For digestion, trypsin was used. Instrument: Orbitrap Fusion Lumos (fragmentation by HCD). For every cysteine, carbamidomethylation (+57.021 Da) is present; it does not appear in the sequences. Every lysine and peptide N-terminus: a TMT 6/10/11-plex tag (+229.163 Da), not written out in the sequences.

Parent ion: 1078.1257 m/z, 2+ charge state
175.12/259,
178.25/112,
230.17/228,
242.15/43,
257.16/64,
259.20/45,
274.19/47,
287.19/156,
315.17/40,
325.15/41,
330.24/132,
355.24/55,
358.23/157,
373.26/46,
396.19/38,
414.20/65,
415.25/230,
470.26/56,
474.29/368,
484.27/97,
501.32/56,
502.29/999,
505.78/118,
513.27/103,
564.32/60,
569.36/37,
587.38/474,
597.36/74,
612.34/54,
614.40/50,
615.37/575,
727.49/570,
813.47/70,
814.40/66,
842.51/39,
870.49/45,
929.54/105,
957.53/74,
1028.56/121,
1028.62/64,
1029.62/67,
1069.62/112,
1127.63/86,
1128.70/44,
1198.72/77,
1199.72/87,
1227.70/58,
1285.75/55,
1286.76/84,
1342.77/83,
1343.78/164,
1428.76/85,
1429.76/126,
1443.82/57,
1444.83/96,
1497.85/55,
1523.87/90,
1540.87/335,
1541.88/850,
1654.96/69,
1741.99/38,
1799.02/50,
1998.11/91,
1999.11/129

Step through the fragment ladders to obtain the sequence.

The precursor at m/z 1078.1257, charge 2+, has a neutral mass of 2154.237 Da.

y series from the C-terminal end, starting value H2O + H+ (19.018):
y1 175.12: +156.10 = R
y2 274.19: +99.07 = V
y3 373.26: +99.07 = V
y4 501.32: +128.06 = Q
y5 614.40: +113.08 = L/I
y6 727.49: +113.09 = L/I
y7 842.51: +115.02 = D
y8 929.54: +87.03 = S
y9 1028.62: +99.08 = V
y11 1198.72: +170.10 = a gap that could be A + V, or G + L/I
y12 1285.75: +87.03 = S
y13 1342.77: +57.02 = G
y14 1443.82: +101.05 = T
y15 1540.87: +97.05 = P
Whole peptide (MH+) minus the last y ion: 614.37 = a gap, not read here

b-ion series, N-terminus onward, starting at 1.007 (a proton):
b1 287.19: +286.18 = G with the terminal +229.16
b2 358.23: +71.04 = A
b3 415.25: +57.02 = G
b4 502.29: +87.04 = S
b5 615.37: +113.08 = L/I
b7 813.47: +198.10 = a gap that could be P + T
b8 870.49: +57.02 = G
b9 957.53: +87.04 = S
b10 1028.56: +71.03 = A
b11 1127.63: +99.07 = V
b 1428.76: +301.13 = a gap, not read here

GAGSLPTGSAVVSDIIQVVR is the matched peptide, and its calculated mass is 2154.221 Da. These steps cannot tell L from I.

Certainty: high, 99%
Peak annotations: 175.12 y1, 230.17 cleaved tag, 242.15 int IQ, 257.16 y2-NH3, 259.20 a1, 274.19 y2, 287.19 b1, 315.17 int GSAV, 330.24 a2, 355.24 int IIQ, 358.23 b2, 373.26 y3, 414.20 int PTGSA, 415.25 b3, 470.26 int DIIQ, 474.29 a4, 484.27 b4-H2O, 501.32 y4, 502.29 b4, 513.27 int PTGSAV, 587.38 a5, 597.36 b5-H2O, 614.40 y5, 615.37 b5, 727.49 y6, 813.47 b7, 842.51 y7, 870.49 b8, 929.54 y8, 957.53 b9, 1028.56 b10, 1028.62 y9, 1029.62 y9 13C, 1069.62 prec-NH3(2+), 1127.63 b11, 1198.72 y11, 1199.72 y11 13C, 1285.75 y12, 1286.76 y12 13C, 1342.77 y13, 1428.76 b14, 1429.76 b14 13C, 1443.82 y14, 1444.83 y14 13C, 1540.87 y15